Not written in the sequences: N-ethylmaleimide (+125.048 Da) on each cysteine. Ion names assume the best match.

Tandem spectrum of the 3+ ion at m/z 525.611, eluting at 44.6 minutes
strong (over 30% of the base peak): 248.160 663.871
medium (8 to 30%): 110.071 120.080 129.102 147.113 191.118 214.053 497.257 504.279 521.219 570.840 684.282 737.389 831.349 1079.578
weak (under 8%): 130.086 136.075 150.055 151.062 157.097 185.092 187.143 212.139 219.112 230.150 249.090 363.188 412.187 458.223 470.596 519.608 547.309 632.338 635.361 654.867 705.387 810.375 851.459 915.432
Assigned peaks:
| m/z | ion |
|---|---|
| 129.102 | y1-H2O |
| 130.086 | y1-NH3 |
| 147.113 | y1 |
| 185.092 | b2-CH4SO |
| 230.150 | y2-H2O |
| 248.160 | y2 |
| 249.090 | b2 |
| 363.188 | y3 |
| 458.223 | b9²⁺ |
| 504.279 | precursor-CH4SO³⁺ |
| 519.608 | precursor-H2O³⁺ |
| 547.309 | y5 |
| 570.840 | y11²⁺ |
| 635.361 | y12²⁺ |
| 654.867 | y13-H2O²⁺ |
| 663.871 | y13²⁺ |
| 705.387 | y14-CH4SO²⁺ |
| 737.389 | y14²⁺ |
| 915.432 | b9 |
Top candidate: TM[+15.9949]GEGRPVAIALDTK 99%
Modified residues: oxidation on M2; Calculated monoisotopic mass: 1573.8134 Da; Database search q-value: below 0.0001; Termini: one end was not made by the enzyme

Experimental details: The study's record names Yarrowia lipolytica and Rhodotorula toruloides. Experimental condition: strain: IFO0880; material: cells; method: label-free data-dependent acquisition, Orbitrap Fusion Lumos. The protease used was trypsin. The peptide ions were fragmented by HCD.